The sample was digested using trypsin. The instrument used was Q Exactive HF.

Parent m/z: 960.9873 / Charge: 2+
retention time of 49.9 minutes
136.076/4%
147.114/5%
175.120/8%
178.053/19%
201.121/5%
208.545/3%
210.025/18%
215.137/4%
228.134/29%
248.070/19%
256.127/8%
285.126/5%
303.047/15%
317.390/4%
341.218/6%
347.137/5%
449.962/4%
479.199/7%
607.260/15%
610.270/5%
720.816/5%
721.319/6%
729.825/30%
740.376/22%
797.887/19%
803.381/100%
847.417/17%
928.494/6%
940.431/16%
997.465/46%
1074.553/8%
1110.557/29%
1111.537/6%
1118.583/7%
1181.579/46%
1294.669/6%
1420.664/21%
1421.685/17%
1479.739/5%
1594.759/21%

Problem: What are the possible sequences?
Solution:
1) LNVN[+0.9840]GGAIAIGHPVGASGC[+57.0215]R | 0.99

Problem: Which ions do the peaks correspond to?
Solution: 175.120 y1, 479.199 y4, 607.260 y6, 803.381 y8, 940.431 y9, 997.465 y10, 1110.557 y11, 1181.579 y12, 1294.669 y13, 1479.739 y16, 740.376 y16 2+, 1594.759 y17, 797.887 y17 2+, 847.417 y18 2+, 228.134 b2, 1118.583 b12

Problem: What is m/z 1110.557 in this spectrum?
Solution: Identity of m/z 1110.557: y11 - the last 11 residues (IGHPVGASGCR), charge 1+.

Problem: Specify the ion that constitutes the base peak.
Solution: m/z 803.381 = y8; the last 8 residues (PVGASGCR), charge 1+.